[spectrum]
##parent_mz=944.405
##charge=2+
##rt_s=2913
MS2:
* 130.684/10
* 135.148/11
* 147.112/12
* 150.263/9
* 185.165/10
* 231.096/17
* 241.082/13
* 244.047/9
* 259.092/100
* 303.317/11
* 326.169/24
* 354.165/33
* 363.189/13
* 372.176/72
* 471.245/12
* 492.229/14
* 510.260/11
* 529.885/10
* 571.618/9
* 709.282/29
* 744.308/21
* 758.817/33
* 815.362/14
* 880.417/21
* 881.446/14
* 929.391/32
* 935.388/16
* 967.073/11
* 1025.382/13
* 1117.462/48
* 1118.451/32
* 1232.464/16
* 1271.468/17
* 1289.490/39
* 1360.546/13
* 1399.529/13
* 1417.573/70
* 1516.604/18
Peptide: EEIVGAGDGMGQHDESEK (prob. 0.99)
Elemental formula: C75H118N22O33S
Calculated monoisotopic mass: 1886.7952 Da
Matched intensity: 76%
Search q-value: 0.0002
Annotation: [(147.112, "y1"), (231.096, "a2"), (241.082, "b2-H2O"), (259.092, "b2"), (354.165, "b3-H2O"), (363.189, "y3"), (372.176, "b3"), (471.245, "b4"), (492.229, "y4"), (510.260, "b5-H2O"), (709.282, "y14++"), (744.308, "y6"), (758.817, "y15++"), (815.362, "y16++"), (929.391, "y8"), (935.388, "precursor-H2O++"), (1117.462, "y10"), (1232.464, "y11"), (1289.490, "y12"), (1360.546, "y13"), (1399.529, "y14-H2O"), (1417.573, "y14"), (1516.604, "y15")]

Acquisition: Enzymatic digestion was performed using trypsin. For these spectra the fragmentation method was HCD.